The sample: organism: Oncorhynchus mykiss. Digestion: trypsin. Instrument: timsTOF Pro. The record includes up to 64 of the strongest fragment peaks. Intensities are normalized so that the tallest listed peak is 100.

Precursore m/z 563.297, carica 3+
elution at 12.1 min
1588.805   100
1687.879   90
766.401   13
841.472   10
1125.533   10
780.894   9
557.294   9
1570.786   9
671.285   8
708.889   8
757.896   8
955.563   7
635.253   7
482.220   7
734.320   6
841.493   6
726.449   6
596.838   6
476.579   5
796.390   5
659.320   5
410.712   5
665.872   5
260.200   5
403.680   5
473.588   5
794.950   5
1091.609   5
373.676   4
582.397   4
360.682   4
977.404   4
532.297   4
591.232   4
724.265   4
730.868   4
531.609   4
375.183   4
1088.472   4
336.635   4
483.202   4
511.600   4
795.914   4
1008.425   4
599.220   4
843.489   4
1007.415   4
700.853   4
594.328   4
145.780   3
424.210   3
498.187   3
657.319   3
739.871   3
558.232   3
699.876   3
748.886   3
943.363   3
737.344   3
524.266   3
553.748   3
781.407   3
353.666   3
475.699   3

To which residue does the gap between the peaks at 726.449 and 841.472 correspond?
Spacing 115.023 -> aspartate (D), residue mass 115.027.

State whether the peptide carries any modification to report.
No modification to report.

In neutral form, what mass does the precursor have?
1686.869 Da, calculated as (m/z − 1.00728) × 3.

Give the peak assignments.
y2: 260.200
y5: 582.397
y7: 726.449
y8: 841.472
y10: 1091.609
y11++: 596.838
y13++: 708.889
y14++: 766.401
y15: 1588.805
b7: 734.320
b8++: 424.210
b11++: 553.748
y13-H2O++: 699.876
y14-NH3++: 757.896
y15-H2O: 1570.786
b11-H2O: 1088.472
b13-H2O++: 657.319
precursor-H2O+++: 557.294
precursor: 1687.879

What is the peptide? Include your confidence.
VGDSHTHLDGSPKPLK, probability 99%

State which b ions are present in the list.
b7, b8 and b11.

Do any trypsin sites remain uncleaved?
Count: 0.

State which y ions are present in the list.
y2, y5, y7, y8, y10, y11, y13, y14 and y15.

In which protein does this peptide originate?
Hemopexin (P79825, Oncorhynchus mykiss), residues 330 to 345.